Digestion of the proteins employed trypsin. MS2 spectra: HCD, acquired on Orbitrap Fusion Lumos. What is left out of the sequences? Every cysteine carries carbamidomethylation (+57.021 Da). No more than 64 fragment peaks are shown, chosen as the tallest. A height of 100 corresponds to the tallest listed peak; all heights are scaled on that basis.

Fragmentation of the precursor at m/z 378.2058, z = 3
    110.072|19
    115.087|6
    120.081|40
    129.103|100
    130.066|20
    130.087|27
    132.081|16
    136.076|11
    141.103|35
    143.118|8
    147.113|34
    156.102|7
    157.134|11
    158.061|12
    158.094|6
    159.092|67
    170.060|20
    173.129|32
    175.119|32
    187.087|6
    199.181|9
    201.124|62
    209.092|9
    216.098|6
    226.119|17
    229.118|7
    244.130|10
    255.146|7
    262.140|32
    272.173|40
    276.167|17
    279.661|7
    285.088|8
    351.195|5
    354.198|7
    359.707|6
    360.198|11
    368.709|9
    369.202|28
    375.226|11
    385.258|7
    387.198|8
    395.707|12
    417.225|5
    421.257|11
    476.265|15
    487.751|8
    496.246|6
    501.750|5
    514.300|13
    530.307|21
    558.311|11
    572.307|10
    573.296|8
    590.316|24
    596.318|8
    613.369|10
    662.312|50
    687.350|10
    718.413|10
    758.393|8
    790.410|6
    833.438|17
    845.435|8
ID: LWDKNTLDK
Confidence in the match: 0.99
Alternative assignments: none close
Mods: none
Elemental formula: C51H81N13O16
Calculated mass: 1131.5924 Da
Precursor mass error: +2.8 ppm
Precursor neutral mass: 1131.596 Da
Peaks accounted for: 147.113 is y1, 262.140 is y2, 375.226 is y3, 476.265 is y4, 590.316 is y5, 718.413 is y6, 359.707 is y6++, 833.438 is y7, 417.225 is y7++, 758.393 is b6, 129.103 is y1-H2O, 130.087 is y1-NH3, 244.130 is y2-H2O, 572.307 is y5-H2O, 573.296 is y5-NH3, 351.195 is y6-NH3++, 501.750 is y8-NH3++, 272.173 is a2, 387.198 is a3, 159.092 is immonium W